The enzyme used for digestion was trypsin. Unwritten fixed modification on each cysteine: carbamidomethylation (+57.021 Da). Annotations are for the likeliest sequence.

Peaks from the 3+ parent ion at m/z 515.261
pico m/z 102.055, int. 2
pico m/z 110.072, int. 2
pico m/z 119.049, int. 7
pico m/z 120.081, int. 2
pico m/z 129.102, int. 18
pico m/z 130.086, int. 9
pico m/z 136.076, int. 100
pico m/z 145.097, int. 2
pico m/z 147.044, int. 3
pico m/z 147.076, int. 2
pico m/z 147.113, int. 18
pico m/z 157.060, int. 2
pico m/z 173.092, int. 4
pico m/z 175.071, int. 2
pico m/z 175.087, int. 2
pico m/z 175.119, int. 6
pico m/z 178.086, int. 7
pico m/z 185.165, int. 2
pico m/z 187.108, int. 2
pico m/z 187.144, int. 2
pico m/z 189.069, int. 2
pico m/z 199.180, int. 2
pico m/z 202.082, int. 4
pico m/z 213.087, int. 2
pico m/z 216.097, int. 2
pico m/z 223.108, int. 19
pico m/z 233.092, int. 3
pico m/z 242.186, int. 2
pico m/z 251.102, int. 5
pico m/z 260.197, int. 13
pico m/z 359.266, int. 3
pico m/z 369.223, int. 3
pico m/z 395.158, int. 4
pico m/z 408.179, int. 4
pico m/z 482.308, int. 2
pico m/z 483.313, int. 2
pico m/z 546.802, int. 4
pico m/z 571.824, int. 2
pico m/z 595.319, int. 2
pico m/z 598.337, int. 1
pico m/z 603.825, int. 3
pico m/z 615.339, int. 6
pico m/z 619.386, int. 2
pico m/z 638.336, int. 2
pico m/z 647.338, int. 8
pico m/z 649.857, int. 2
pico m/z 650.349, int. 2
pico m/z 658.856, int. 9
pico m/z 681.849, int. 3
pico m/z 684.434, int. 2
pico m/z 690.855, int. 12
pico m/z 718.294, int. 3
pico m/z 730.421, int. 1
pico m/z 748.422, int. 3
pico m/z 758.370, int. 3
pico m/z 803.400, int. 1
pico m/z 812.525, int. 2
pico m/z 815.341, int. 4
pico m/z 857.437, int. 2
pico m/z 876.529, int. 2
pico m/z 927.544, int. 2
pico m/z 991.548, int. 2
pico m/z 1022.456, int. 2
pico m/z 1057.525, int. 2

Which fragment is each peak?
147.11 = y1 +K, 260.20 = y2 +L, 359.27 = y3 +V, 619.39 = y5 +M[Oxidation]L, 748.42 = y6 +E, 876.53 = y7 +K, 991.55 = y8 +D, 546.80 = y9 2+ +T, 603.83 = y10 2+ +N, 647.34 = y11 2+ +S, 690.86 = y12 2+ +S, 251.10 = b2 +YS, 129.10 = y1-H2O, 130.09 = y1-NH3, 242.19 = y2-H2O, 730.42 = y6-H2O, 812.53 = y7-CH4SO, 571.82 = y10-CH4SO 2+, 615.34 = y11-CH4SO 2+, 638.34 = y11-H2O 2+, 658.86 = y12-CH4SO 2+, 681.85 = y12-H2O 2+, 233.09 = b2-H2O, 223.11 = a2, 147.08 = internal-SS-CO, 157.06 = internal-SS-H2O, 175.07 = internal-SS, 202.08 = internal-SN, 216.10 = internal-NT, 102.06 = imm E, 136.08 = imm Y

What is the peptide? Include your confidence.
YSSNTDKEM[Oxidation]LVLK
Probability: 99%

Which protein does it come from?
Neutral ceramidase (Asah2, Q9JHE3), residues 249 to 261.